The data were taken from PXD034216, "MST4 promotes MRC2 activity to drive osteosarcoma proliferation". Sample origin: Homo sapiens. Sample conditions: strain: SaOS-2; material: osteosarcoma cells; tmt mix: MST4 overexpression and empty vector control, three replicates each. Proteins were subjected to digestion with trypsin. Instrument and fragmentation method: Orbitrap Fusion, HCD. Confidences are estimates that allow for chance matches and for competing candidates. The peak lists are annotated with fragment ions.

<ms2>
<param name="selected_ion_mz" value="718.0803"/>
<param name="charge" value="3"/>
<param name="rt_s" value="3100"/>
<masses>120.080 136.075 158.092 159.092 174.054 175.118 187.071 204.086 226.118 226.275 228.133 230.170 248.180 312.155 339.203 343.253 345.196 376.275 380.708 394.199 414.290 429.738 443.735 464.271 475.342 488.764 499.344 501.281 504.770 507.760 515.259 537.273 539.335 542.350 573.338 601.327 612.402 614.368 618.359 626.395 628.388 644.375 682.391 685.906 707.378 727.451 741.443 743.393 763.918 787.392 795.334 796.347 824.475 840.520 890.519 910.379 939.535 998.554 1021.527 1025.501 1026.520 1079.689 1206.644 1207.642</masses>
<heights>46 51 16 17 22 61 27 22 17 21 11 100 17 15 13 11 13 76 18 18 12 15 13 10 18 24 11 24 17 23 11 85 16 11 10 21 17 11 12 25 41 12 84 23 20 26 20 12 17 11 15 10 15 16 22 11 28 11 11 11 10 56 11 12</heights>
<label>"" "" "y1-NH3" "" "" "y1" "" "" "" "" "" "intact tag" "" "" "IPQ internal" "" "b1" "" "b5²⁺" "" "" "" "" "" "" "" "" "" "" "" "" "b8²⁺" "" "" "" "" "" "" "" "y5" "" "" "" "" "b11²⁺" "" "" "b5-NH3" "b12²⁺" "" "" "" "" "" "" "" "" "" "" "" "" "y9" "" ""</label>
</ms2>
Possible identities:
1. (tmt)-DATSRPTDNILIPQLIR: 90%
Precursor mass error: -1.1 ppm
Bonds covered: 6 of 16
Protein: Translocation protein SEC63 homolog (SEC63, Q9UGP8)
Location: 263-279
Taxon: Homo sapiens
Residues whose order the peaks leave open: A2-R5, P6-D8, N9-L11, P13-I16